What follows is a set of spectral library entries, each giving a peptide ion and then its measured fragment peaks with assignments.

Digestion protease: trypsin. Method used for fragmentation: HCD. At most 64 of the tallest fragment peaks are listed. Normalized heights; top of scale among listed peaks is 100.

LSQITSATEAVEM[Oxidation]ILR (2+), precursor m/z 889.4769
175.120 53 y1
201.125 28 b2
216.098 34 internal SQ
242.149 19 internal QI
274.121 31
311.174 46 b3-H2O
329.183 64 b3
442.270 25 b4
517.215 18
552.078 17
677.367 21 y5
680.084 19
713.314 19
732.631 19
763.374 32
776.419 22
847.476 45 y7
912.527 37
939.485 20
947.529 28
976.523 22 y8
1013.558 31
1077.564 31 y9
1084.600 27 y10-CH4SO
1148.592 66 y10
1149.568 90
1171.631 47 y11-CH4SO
1235.641 62 y11
1262.624 36
1272.680 79 y12-CH4SO
1273.666 44
1336.698 100 y12
1337.666 55
1450.785 27
1505.707 37
Confidence: confident, 99%

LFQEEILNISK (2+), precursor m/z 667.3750
147.113 33 y1
165.104 14
199.182 18
215.138 14
233.166 100 a2
234.145 44 y2
258.107 21
261.161 25 b2
276.135 29 internal FQ
297.159 15 internal NIS-H2O
315.168 12 internal NIS
341.221 16 internal ILN
347.227 19 y3
359.030 20
370.125 16
372.181 14
389.222 18 b3
461.273 43 y4
528.292 57 y9-H2O++
574.357 54 y5
686.425 14
687.433 28 y6
816.490 34 y7
845.841 14
945.531 59 y8
1056.564 32 y9-NH3
1073.589 39 y9
1074.567 18
1075.597 17
1107.581 16
1220.634 16 y10
Confidence: confident, 99%

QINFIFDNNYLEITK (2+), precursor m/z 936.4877
196.146 4
197.129 13
199.182 7
201.124 6
210.026 11
214.155 16 a2
215.140 5
225.124 6 b2-NH3
227.106 6
227.176 7
228.135 6
233.166 8
234.124 5
242.151 6 b2
248.160 4 y2
260.198 9
261.124 7
265.119 36
293.114 100
326.146 6
338.184 4 b3-H2O
339.167 17 b3-NH3
342.203 12
356.196 7 b3
361.246 4 y3
373.208 21
384.154 5
406.200 22
444.216 5
486.237 11 b4-NH3
488.237 4
490.293 5 y4
520.317 36
541.149 5
575.272 8
583.792 5
584.300 7
603.365 5 y5
634.352 10
684.374 18
718.318 4
748.394 18
761.342 13
783.443 16
833.351 5
861.489 6
874.427 10
960.459 4
975.526 17
995.527 6
1106.577 20
1109.549 8 y9
1166.582 11
1237.609 11
1256.617 19 y10
1279.662 5
1352.642 20
1369.684 6 y11
1370.728 5
1414.572 6
1465.716 13
1466.718 13
1516.778 5 y12
1630.802 6 y13
Confidence: confident, 99%